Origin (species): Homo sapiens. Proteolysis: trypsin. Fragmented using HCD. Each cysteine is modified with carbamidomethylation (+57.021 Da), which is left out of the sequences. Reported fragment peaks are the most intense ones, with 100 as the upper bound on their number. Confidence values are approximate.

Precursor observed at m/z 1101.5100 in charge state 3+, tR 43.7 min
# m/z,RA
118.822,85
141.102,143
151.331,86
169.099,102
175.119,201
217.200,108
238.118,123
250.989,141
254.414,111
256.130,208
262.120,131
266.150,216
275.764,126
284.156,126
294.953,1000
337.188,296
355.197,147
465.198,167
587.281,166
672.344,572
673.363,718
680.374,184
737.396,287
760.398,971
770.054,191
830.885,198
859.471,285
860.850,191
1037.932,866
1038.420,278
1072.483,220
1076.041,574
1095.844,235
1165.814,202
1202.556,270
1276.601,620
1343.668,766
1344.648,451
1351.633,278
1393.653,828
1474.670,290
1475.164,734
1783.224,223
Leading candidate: APSVYSFFSEEGTGKENEPQQMVSPSNSLR
Est. probability: 0.90
Theoretical neutral mass: 3301.5197 Da
Precursor mass error: -3.5 ppm
Backbone bonds with an ion: 9 of 29
From protein: Zinc finger protein 106 (ZNF106, Q9H2Y7)
Taxon: Homo sapiens
Residues the ladder does not order: A1-P2, Y5-F8, S9-E18, P19-M22, P25-L29
What each peak is: a2 at 141.102, b2 at 169.099, y1 at 175.119, b3-H2O at 238.118, b3 at 256.130, y6(2+) at 337.188, b4 at 355.197, b6-H2O at 587.281, y12(2+) at 672.344, y6 at 673.363, y7 at 760.398, y8 at 859.471, precursor-NH3(3+) at 1095.844, y22(2+) at 1202.556, y12 at 1343.668, y26(2+) at 1474.670, y26(2+) M+1 at 1475.164